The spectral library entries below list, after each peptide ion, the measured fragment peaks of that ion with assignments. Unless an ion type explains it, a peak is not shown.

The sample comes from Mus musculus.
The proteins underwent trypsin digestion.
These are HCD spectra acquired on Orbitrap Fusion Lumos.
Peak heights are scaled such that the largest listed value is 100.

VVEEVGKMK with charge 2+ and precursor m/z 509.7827
129.102 = 35 (y1-H2O) | 130.086 = 22 (y1-NH3) | 147.113 = 20 (y1) | 157.097 = 11 (int(VG)) | 171.149 = 82 (a2)
199.144 = 46 (b2) | 229.118 = 9 (int(VE)) | 401.708 = 13 (y7-H2O++) | 460.247 = 13 (y8++) | 463.269 = 14 (y4)
562.336 = 11 (y5) | 691.378 = 18 (y6) | 802.418 = 17 (y7-H2O) | 820.422 = 100 (y7) | 919.487 = 25 (y8)
Reliability: 0.99

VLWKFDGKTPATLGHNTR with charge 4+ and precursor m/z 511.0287
120.081 = 66 (imm F) | 141.101 = 15 (int(PA-CO)) | 159.092 = 41 (imm W) | 169.096 = 11 (int(PA)) | 175.119 = 21 (y1)
185.165 = 91 (a2) | 186.124 = 20 (int(GK)) | 187.144 = 61 (int(TL-CO)) | 197.127 = 16 (int(TL-H2O)) | 199.107 = 10 (int(TP))
213.160 = 32 (b2) | 215.139 = 40 (int(TL)) | 235.107 = 18 (int(FD-CO)) | 263.102 = 19 (int(FD)) | 264.137 = 13 (y4++)
270.143 = 11 (int(TPA)) | 292.646 = 10 (y5++) | 315.182 = 21 (int(WK)) | 322.842 = 30 (y9+++) | 390.207 = 27 (y3)
399.712 = 14 (y7++) | 418.229 = 22 (y12+++) | 435.230 = 11 (y8++) | 474.753 = 16 (y9-H2O++) | 483.759 = 100 (y9++)
525.275 = 11 (y10-H2O++) | 527.271 = 39 (y4) | 534.283 = 30 (y10++) | 538.299 = 12 (b9++) | 548.297 = 33 (y15+++)
584.290 = 83 (y5) | 610.318 = 56 (y16+++) | 648.013 = 20 (y17+++) | 648.347 = 30 (y17+++ iso1) | 684.353 = 16 (y13++)
697.368 = 30 (y6) | 757.890 = 48 (y14++) | 789.425 = 15 (b6) | 798.427 = 35 (y7) | 821.933 = 19 (y15++)
822.442 = 32 (y15++ iso1) | 869.462 = 19 (y8) | 966.513 = 62 (y9) | 1067.547 = 12 (y10)
Reliability: 0.99